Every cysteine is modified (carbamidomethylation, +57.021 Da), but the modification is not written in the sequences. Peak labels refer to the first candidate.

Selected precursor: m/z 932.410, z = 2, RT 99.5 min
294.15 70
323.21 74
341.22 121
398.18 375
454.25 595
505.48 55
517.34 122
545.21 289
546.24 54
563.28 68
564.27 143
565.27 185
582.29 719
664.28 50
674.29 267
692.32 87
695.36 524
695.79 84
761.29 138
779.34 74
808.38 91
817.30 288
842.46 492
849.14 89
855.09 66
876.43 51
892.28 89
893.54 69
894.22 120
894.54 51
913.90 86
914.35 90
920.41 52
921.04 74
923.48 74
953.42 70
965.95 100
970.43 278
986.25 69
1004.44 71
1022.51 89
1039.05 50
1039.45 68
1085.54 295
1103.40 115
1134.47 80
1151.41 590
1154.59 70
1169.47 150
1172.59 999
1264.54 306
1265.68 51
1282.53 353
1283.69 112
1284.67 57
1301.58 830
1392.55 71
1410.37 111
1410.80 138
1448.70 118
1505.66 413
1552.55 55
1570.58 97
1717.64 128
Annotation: 294.15 -> y2+ +FK, 454.25 -> y3+ +C, 582.29 -> y4+ +Q, 695.36 -> y5+ +L, 842.46 -> y6+ +F, 970.43 -> y7+ +Q, 1085.54 -> y8+ +D, 1172.59 -> y9+ +S, 1301.58 -> y10+ +E, 1448.70 -> y11+ +F, 1505.66 -> y12+ +G, 817.30 -> y13++ +Q, 563.28 -> b5+, 692.32 -> b6+ +E, 779.34 -> b7+ +S, 894.22 -> b8+ +D, 1022.51 -> b9+ +Q, 1169.47 -> b10+ +F, 1282.53 -> b11+ +L, 1570.58 -> b13+ +QC, 1717.64 -> b14+ +F, 564.27 -> y4-H2O+, 565.27 -> y4-NH3+, 953.42 -> y7-NH3+, 1154.59 -> y9-H2O+, 808.38 -> y13-H2O++, 341.22 -> b3-H2O+, 398.18 -> b4-H2O+, 545.21 -> b5-H2O+, 674.29 -> b6-H2O+, 761.29 -> b7-H2O+, 876.43 -> b8-H2O+, 1004.44 -> b9-H2O+, 1151.41 -> b10-H2O+, 1264.54 -> b11-H2O+, 1392.55 -> b12-H2O+, 1552.55 -> b13-H2O+, 664.28 -> a6+, 923.48 -> parent-H2O++, 1283.69 -> b11+ isotope
Putative IDs: {"ETQGFESDQFLQCFK": "99%"}
PTMs: only the fixed ones
Residues the ladder does not order: E1-T2

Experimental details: Sample from Prymnesium parvum. Conditions of this sample: strain: 12B1; material: lyophilized cell pellet; extract: tryptic peptides (urea/SDS lysate). Proteolytic enzyme: trypsin. Data were collected with CID fragmentation on Orbitrap Fusion. Fragments were measured at unit resolution, so match them within 0.5 m/z.